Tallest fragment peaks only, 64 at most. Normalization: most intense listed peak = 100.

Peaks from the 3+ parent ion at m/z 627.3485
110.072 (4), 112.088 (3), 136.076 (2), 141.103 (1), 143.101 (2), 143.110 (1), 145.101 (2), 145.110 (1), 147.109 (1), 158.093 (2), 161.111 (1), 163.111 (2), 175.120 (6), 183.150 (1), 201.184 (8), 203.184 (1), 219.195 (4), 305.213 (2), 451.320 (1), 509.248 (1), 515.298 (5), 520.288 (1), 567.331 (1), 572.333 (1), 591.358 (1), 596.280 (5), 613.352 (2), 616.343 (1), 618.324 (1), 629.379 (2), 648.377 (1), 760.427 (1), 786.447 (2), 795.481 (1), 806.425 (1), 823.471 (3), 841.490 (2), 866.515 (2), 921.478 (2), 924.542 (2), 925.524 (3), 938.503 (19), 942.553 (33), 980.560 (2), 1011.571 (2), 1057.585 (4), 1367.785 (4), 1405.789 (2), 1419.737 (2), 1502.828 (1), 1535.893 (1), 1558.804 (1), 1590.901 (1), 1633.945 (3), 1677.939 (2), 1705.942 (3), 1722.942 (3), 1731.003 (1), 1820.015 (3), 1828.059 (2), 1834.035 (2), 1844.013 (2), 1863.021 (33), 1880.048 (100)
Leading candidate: [+304.2054]-RGFSAN[+0.9840]SARLPGVSR [highly likely, 85%]; something unlisted [less likely, 15%]
Mods: an iTRAQ 8-plex tag on the N-terminus and deamidation on N6; Theoretical neutral mass: 1879.0331 Da; Error: -5.0 ppm; Backbone bonds with an ion: 6 of 14
Matched peaks: parent (1880.048); y9 (942.553); b6 (938.503); y1 (175.120); y5 (515.298); y10 (1057.585); b14 (1705.942); y9-NH3 (925.524); R-NH3 immonium (112.088); b5 (823.471); y14 (1419.737); b6-NH3 (921.478); y9-H2O (924.542); cleaved tag (305.213); y1-NH3 (158.093); a14 (1677.939); a5 (795.481); b9-NH3 2+ (618.324); b12 2+ (760.427); b3-NH3 (648.377); b12-NH3 (1502.828); y10-H2O 2+ (520.288)

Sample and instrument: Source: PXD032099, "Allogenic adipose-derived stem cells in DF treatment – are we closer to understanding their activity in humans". Sample origin: Homo sapiens. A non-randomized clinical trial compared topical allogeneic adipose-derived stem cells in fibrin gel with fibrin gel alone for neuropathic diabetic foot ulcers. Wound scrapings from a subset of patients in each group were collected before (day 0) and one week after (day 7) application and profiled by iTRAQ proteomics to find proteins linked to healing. Experimental condition: material: wound scraping; clinical group: neuropathic diabetic foot ulcer. For digestion, trypsin was used. Instrument | Q Exactive. Fragment peaks have been charge-reduced to 1+ wherever their charge could be determined.